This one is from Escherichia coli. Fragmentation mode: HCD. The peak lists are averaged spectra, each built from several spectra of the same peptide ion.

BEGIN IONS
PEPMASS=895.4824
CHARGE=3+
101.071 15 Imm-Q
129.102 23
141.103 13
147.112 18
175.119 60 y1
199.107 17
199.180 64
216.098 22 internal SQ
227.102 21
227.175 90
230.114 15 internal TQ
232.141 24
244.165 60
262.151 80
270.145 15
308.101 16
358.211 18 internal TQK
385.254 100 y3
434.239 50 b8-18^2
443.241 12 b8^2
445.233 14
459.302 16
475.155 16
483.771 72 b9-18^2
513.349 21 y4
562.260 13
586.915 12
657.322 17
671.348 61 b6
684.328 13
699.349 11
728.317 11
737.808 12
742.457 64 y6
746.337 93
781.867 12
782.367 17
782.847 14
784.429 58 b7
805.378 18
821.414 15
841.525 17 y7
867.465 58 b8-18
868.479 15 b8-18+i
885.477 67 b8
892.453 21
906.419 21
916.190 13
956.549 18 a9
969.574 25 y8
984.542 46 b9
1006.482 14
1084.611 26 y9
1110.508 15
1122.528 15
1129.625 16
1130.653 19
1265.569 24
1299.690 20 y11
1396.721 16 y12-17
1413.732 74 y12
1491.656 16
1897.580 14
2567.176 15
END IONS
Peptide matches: {"RVNSDVLTVSTVNSQDQVTQKPLR": "near certain"}
Modifications: none
Monoisotopic mass: 2683.4253 Da
Order not fixed by the main ion series: R1-V6, S10-V12, S14-Q15, T19-Q20, P22-L23